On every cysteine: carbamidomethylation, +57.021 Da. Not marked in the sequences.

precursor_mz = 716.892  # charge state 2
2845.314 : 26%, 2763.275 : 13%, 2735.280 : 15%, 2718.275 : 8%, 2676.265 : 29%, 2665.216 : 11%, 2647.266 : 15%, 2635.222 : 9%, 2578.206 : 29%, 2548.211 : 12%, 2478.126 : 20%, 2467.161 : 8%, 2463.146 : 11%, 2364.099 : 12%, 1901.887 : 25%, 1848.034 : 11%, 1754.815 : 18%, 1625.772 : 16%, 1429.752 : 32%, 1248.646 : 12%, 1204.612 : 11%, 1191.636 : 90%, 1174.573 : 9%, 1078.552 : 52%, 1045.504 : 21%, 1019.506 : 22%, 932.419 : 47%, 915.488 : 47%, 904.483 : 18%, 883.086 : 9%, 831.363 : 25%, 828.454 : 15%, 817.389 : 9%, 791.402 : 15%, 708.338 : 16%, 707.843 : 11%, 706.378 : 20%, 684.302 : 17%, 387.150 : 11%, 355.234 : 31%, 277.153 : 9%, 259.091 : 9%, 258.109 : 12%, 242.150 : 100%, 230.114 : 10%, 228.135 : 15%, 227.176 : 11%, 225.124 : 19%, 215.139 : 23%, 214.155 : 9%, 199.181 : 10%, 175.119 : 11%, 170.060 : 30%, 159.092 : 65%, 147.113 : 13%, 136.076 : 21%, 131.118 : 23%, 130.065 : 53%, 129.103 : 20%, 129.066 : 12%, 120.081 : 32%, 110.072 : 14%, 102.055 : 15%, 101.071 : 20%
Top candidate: LQLYSSSLDGTIK[Label:13C(6)15N(2)] [85%] / another sequence or form [15%]
Bonds covered: 4 of 12
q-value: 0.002
Peaks accounted for: 828.454 y8 | 915.488 y9 | 1078.552 y10 | 1191.636 y11 | 242.150 b2 | 355.234 b3 | 225.124 b2-NH3 | 214.155 a2 | 101.071 Imm-Q | 136.076 Imm-Y

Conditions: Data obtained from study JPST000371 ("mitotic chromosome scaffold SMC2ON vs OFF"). Derived from Gallus gallus. Experimental condition: material: mitotic chromosome scaffold; silac mix: SMC2 on versus SMC2 off. The enzyme used for digestion was trypsin. MS instrument: LTQ Orbitrap Velos.